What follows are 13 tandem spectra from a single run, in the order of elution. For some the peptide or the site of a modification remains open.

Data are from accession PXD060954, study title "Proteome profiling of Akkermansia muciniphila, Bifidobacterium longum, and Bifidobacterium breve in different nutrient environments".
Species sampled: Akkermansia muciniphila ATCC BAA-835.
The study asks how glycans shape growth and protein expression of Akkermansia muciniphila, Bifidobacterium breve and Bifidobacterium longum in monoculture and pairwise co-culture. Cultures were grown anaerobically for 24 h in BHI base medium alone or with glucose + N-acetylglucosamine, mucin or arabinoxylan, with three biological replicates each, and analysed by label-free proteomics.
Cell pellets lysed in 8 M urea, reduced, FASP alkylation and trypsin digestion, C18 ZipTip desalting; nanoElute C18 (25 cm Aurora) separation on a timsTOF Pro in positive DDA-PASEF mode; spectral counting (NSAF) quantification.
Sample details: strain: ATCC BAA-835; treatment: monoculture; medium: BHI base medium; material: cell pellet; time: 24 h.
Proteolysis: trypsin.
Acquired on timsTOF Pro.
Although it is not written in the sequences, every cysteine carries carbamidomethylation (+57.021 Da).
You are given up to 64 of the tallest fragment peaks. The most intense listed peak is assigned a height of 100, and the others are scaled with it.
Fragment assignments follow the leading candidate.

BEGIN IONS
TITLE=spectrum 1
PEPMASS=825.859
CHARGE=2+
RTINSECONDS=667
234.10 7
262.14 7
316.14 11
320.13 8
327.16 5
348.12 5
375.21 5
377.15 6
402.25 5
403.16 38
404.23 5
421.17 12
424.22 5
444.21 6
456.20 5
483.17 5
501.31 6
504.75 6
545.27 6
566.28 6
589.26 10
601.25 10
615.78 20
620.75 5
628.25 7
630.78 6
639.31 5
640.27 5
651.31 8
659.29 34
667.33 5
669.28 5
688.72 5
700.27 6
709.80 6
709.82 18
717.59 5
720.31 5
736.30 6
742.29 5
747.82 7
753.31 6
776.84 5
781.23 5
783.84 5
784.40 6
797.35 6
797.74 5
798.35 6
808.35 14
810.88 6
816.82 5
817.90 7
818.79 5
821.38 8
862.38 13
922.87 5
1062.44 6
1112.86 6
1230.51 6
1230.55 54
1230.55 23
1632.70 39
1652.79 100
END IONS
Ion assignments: 262.14: y2, 316.14: b3-H2O, 320.13: MTS internal, 403.16: b4-H2O, 421.17: b4, 589.26: b6, 615.78: y11++, 659.29: y12++, 709.82: y13++, 862.38: y7, 1062.44: y9, 1230.55: y11
Peptide call: TMTSPAAEDEENLDK
Assignment confidence: fairly high, 90%
Formula: C66H107N17O30S

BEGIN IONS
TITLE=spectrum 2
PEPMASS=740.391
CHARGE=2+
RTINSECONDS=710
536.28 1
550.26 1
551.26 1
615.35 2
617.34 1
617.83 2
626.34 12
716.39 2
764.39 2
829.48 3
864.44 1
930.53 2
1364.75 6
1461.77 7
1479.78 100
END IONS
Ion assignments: 550.26: b5, 615.35: y6, 617.34: y12-H2O++, 617.83: y12-NH3++, 626.34: y12++, 716.39: y7, 764.39: b7, 829.48: y8, 930.53: y9, 1364.75: y13, 1479.78: precursor
Peptide call: DLPSHTLTGSPQVK
Assignment confidence: fairly high, 90%
Formula: C64H106N18O22

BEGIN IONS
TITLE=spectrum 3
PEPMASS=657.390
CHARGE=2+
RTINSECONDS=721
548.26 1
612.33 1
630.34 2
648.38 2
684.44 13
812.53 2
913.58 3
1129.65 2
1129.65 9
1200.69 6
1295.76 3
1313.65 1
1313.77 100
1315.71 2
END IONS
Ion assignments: 612.33: b6-H2O, 630.34: b6, 648.38: precursor-H2O++, 684.44: y6, 812.53: y7, 913.58: y8, 1129.65: y10, 1200.69: y11, 1313.77: precursor
Peptide call: IASETKPLVISR
Assignment confidence: fairly high, 90%
Formula: C58H104N16O18

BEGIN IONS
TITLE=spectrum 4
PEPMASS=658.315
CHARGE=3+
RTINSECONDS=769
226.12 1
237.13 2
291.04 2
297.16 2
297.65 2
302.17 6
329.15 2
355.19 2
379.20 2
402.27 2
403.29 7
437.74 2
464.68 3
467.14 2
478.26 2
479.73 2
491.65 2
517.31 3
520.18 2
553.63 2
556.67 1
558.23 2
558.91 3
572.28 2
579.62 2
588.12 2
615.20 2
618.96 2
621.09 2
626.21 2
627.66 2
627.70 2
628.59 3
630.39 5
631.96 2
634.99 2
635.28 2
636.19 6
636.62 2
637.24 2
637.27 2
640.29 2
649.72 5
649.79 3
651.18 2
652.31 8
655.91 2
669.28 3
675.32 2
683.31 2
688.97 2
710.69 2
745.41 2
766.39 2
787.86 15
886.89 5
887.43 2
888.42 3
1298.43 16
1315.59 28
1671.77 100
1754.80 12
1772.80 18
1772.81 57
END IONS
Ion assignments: 302.17: b3, 437.74: y7++, 478.26: b5-H2O, 517.31: y4, 630.39: y5, 652.31: precursor-H2O+++, 745.41: y6, 787.86: y13++, 1671.77: y14, 1754.80: y15-H2O, 1772.81: y15
Peptide call: TVTPPTEEDEEDLDKVR
Assignment confidence: fairly high, 90%
Formula: C82H133N21O35

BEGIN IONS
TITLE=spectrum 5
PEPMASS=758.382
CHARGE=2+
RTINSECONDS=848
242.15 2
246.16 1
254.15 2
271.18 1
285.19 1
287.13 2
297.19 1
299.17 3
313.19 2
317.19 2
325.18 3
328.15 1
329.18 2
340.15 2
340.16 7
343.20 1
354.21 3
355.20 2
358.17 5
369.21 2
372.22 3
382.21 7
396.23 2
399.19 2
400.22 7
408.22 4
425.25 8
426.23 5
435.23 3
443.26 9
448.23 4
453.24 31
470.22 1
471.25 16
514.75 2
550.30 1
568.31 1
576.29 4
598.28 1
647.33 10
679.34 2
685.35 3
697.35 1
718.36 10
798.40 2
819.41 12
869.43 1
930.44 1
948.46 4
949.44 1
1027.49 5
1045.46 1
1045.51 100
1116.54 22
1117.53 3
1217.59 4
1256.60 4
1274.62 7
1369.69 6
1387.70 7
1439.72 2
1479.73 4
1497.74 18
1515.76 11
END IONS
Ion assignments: 242.15: b3, 246.16: y2, 271.18: a4, 299.17: b4, 317.19: y3, 343.20: ALGT internal, 372.22: a5, 382.21: b5-H2O, 399.19: TAPE internal, 400.22: b5, 443.26: a6, 448.23: y4, 453.24: b6-H2O, 470.22: PETAA internal, 471.25: b6, 514.75: y10-NH3++, 550.30: b7-H2O, 568.31: b7, 576.29: y5, 598.28: PETAAQ internal, 647.33: y6, 679.34: b8-H2O, 685.35: y14-H2O++, 697.35: b8, 718.36: y7, 798.40: b9, 819.41: y8, 869.43: b10, 930.44: y9-H2O, 948.46: y9, 1027.49: y10-H2O, 1045.51: y10, 1116.54: y11, 1217.59: y12, 1256.60: y13-H2O, 1274.62: y13, 1369.69: y14-H2O, 1387.70: y14, 1515.76: precursor
Peptide call: GALGTAPETAAQMAAR
Assignment confidence: high, 99%
Formula: C62H106N20O22S

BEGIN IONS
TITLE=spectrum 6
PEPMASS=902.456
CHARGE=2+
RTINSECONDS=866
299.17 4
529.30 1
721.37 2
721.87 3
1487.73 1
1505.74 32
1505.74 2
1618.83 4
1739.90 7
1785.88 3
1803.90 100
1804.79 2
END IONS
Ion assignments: 299.17: b3, 529.30: y5, 1487.73: y14-H2O, 1505.74: y14, 1618.83: y15, 1803.90: precursor
Peptide call: NAIPFDTGSPM[+15.9949]KPSGIR
Assignment confidence: low, 60%

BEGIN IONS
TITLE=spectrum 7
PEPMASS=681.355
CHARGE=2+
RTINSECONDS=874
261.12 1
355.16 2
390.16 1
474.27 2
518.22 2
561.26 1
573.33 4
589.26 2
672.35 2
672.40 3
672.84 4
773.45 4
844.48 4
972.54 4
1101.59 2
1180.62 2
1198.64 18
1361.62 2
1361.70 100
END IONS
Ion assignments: 261.12: b2, 355.16: PEQ internal, 390.16: b3, 474.27: y4, 518.22: b4, 561.26: a5, 573.33: y5, 589.26: b5, 672.35: precursor-H2O++, 672.40: y6, 672.84: precursor-NH3++, 773.45: y7, 844.48: y8, 972.54: y9, 1101.59: y10, 1180.62: y11-H2O, 1198.64: y11, 1361.70: precursor
Peptide call: YPEQATVVAIDR
Assignment confidence: high, 99%
Formula: C60H96N16O20

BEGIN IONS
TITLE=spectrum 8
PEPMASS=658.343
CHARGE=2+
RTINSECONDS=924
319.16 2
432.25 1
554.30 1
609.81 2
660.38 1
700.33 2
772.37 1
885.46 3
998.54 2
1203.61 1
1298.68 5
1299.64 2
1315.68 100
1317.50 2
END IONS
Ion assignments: 1315.68: precursor
Peptide call: IAELDVNAVESR
Assignment confidence: low, 60%

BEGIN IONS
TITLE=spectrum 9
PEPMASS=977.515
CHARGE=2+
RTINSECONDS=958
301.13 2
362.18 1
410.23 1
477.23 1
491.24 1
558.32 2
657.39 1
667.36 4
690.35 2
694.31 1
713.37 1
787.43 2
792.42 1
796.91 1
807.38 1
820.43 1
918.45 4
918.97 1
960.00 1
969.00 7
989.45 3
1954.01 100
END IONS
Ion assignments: 477.23: y4, 796.91: b16++, 820.43: y15++, 918.45: y8, 969.00: precursor-NH3++
Peptide call: IGGSIGTVTLHNDIVDSQK
Assignment confidence: low, 60%

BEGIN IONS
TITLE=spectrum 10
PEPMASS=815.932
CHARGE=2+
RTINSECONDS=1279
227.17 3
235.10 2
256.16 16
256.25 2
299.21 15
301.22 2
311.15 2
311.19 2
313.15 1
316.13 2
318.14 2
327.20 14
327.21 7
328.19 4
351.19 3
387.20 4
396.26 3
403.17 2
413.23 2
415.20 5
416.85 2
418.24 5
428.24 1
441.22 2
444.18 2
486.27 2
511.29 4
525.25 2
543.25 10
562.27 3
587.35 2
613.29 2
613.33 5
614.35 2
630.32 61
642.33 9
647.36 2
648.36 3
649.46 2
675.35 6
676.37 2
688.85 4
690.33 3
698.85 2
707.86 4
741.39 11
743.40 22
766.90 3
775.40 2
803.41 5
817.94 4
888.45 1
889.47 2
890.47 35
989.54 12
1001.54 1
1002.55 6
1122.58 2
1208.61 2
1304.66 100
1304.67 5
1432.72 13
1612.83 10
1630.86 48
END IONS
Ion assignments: 256.16: b3, 299.21: a4, 313.15: GAPS internal, 316.13: PSM internal, 318.14: SMV internal, 327.20: b4, 415.20: PSMV internal, 418.24: y4, 486.27: y9-H2O++, 511.29: b6, 562.27: PSMVF internal, 613.29: y6-NH3, 630.32: y6, 642.33: b7, 675.35: PSMVFL internal, 707.86: y14-H2O++, 741.39: b8, 743.40: y7, 888.45: b9, 890.47: y8, 989.54: y9, 1001.54: b10, 1304.67: y12, 1432.72: y14, 1630.86: precursor
Peptide call: VVGAPSMVFLPDGSVR
Assignment confidence: high, 99%
Formula: C73H119N19O21S

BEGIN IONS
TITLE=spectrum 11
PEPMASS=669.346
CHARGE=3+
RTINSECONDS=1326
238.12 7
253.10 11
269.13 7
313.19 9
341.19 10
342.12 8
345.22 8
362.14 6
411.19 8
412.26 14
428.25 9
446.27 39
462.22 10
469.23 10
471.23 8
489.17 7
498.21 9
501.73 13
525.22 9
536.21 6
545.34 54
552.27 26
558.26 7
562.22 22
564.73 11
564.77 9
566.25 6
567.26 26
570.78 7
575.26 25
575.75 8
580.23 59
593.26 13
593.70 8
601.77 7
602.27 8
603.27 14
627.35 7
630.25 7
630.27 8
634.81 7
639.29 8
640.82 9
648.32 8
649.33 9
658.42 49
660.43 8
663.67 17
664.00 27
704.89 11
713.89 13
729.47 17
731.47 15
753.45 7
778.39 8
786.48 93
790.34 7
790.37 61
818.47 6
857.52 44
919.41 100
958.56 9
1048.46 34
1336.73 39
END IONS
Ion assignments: 253.10: b2, 345.22: y3, 446.27: y4, 545.34: y5, 562.22: b5-H2O, 566.25: b10-H2O++, 575.26: b10++, 580.23: b5, 601.77: b11-H2O++, 602.27: b11-H2O++ iso1, 630.27: b12-H2O++, 639.29: b12++, 658.42: y6, 663.67: precursor-NH3+++, 664.00: precursor-NH3+++ iso1, 704.89: y14-H2O++, 713.89: y14++, 729.47: y7, 786.48: y8, 790.37: b7, 857.52: y9, 919.41: b8, 958.56: y10, 1048.46: b9
Peptide call: HDPETPLEETAGALVTAVR
Assignment confidence: high, 99%
Formula: C86H140N24O31

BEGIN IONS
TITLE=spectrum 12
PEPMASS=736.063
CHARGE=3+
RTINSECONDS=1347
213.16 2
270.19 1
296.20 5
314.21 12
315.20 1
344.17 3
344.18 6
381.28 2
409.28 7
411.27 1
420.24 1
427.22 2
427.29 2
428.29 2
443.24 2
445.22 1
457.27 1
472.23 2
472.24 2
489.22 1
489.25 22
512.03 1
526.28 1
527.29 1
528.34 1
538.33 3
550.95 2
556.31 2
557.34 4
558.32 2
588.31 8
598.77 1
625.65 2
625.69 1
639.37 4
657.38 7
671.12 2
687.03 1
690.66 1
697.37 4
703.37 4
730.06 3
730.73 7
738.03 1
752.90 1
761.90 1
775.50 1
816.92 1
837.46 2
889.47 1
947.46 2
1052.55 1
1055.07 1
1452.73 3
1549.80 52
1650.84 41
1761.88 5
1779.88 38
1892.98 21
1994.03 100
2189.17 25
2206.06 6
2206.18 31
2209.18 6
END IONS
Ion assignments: 213.16: b2, 296.20: b3-H2O, 314.21: b3, 344.18: TIE internal, 409.28: b4-H2O, 427.29: b4, 472.23: y4-NH3, 489.25: y4, 538.33: b5-H2O, 588.31: y5, 639.37: b6-H2O, 657.38: b6, 730.06: precursor-H2O+++, 816.92: y15-H2O++, 837.46: b8-H2O, 1052.55: y9, 1452.73: y13, 1549.80: y14, 1650.84: y15, 1761.88: y16-H2O, 1779.88: y16, 1892.98: y17, 1994.03: y18, 2206.18: precursor
Peptide call: VITIETPTGELVDHLVPMNK
Assignment confidence: fairly high, 90%
Formula: C98H164N24O31S

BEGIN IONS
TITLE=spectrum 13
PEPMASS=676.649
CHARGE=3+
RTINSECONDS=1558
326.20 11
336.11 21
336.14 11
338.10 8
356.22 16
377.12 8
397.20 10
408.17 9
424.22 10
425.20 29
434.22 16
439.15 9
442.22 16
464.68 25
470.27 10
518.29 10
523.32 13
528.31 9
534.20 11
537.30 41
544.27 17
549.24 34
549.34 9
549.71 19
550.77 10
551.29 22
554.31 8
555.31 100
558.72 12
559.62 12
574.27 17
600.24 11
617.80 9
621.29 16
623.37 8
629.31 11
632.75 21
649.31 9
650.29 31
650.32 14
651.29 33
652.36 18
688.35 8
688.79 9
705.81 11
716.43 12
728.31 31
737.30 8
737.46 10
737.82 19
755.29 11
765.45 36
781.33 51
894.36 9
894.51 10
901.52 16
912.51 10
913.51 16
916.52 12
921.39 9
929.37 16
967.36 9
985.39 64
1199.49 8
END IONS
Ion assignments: 356.22: ELL internal, 424.22: b4-H2O, 425.20: b4-NH3, 434.22: y3, 442.22: b4, 464.68: y7++, 537.30: b5-H2O, 549.24: y4, 549.71: y9-H2O++, 555.31: b5, 558.72: y9++, 650.29: y5, 652.36: b6, 688.79: y11++, 728.31: y12-H2O++, 765.45: b7, 781.33: y6, 894.51: b8-H2O, 912.51: b8, 921.39: y8-CH4SO, 985.39: y8, 1199.49: y10-CH4SO
Peptide call: QAELLPIFMGM[+15.9949]MTDMQR
Assignment confidence: fairly high, 95%
Formula: C86H142N22O26S4